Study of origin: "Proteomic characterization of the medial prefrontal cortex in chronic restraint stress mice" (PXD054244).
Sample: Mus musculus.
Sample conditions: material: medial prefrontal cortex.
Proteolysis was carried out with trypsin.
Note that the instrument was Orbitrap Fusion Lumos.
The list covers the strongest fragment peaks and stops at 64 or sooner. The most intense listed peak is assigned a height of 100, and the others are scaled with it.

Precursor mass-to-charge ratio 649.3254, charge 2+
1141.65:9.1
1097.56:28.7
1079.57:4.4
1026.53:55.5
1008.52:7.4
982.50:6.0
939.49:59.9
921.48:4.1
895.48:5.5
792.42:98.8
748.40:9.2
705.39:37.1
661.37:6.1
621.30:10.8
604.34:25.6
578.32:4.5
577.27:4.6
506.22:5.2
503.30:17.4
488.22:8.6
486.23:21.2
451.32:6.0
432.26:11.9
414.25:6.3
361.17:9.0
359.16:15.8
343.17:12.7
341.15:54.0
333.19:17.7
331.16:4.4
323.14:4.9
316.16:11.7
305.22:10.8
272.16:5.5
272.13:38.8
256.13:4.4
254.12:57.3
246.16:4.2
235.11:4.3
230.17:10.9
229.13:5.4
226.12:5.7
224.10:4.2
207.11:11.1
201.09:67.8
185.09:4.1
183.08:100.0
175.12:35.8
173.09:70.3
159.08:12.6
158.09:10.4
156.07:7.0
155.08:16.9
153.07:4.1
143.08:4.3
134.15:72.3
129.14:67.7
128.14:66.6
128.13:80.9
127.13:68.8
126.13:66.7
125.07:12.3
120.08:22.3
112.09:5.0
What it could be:
#1 [Delta:H(2)C(2)]-SSASFSTTAVSAR - highly likely
Calculated mass: 1296.6310 Da; Error: +4.0 ppm; Explained intensity: 60%; Bond coverage: 11 of 12; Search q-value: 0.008; From protein: Syntaxin-binding protein 1 (Stxbp1, O08599); Taxon: Mus musculus; Measured neutral mass: 1296.636 Da
Annotated peaks:
m/z 112.09: immonium R-NH3
m/z 120.08: immonium F
m/z 158.09: y1-NH3
m/z 159.08: internal-SA
m/z 173.09: a2
m/z 175.12: y1
m/z 183.08: b2-H2O
m/z 201.09: b2
m/z 207.11: internal-SF-CO
m/z 229.13: y2-NH3
m/z 235.11: internal-SF
m/z 246.16: y2
m/z 254.12: b3-H2O
m/z 272.13: b3
m/z 272.16: internal-TAV
m/z 316.16: y3-NH3
m/z 331.16: a4
m/z 333.19: y3
m/z 341.15: b4-H2O
m/z 359.16: b4
m/z 361.17: internal-STTA
m/z 414.25: y4-H2O
m/z 432.26: y4
m/z 488.22: b5-H2O
m/z 503.30: y5
m/z 506.22: b5
m/z 604.34: y6
m/z 705.39: y7
m/z 792.42: y8
m/z 921.48: y9-H2O
m/z 939.49: y9
m/z 1008.52: y10-H2O
m/z 1026.53: y10
m/z 1097.56: y11